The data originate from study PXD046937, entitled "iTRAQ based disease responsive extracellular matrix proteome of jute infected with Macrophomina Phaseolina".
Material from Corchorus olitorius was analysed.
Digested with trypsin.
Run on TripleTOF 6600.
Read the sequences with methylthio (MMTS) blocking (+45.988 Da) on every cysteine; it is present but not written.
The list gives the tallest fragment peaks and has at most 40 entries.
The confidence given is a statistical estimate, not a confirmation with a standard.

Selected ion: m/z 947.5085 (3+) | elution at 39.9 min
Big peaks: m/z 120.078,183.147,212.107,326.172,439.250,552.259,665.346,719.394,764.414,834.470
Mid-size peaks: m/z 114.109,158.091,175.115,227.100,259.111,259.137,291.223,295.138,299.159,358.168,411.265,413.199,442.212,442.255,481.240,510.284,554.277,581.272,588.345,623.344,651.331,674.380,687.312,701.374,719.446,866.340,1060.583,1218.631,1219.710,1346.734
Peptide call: IPIDPEVIAFSPNTGAGTIIDSGTVVTR
Match probability: 90%
Chemical formula: C126H206N32O42
Theoretical neutral mass: 2839.4967 Da
Bonds covered: 8 of 27
Source protein: Peptidase A1 (COLO4_35212, A0A1R3GHT0)
Protein positions: 297-324
Taxon: Corchorus olitorius
Neutral mass: 2839.504 Da
Order not fixed by the main ion series: I1-D4, P5-E6, I8-T14, G15-A16, G17-T18, I19-D21, S22-T27
Fragment annotation: 326.172 is PID internal, 719.394 is y(7), 764.414 is b(7), 552.259 is PIDPE internal, 665.346 is b(6), 183.147 is a(2), 120.078 is imm(F), 439.250 is b(4), 175.115 is y(1), 651.331 is PIDPEV internal, 1218.631 is y(12), 1346.734 is y(14), 1060.583 is y(10), 701.374 is y(7)-H2O, 227.100 is PE internal, 259.137 is y(2)-NH3, 158.091 is y(1)-NH3, 510.284 is PEVIA internal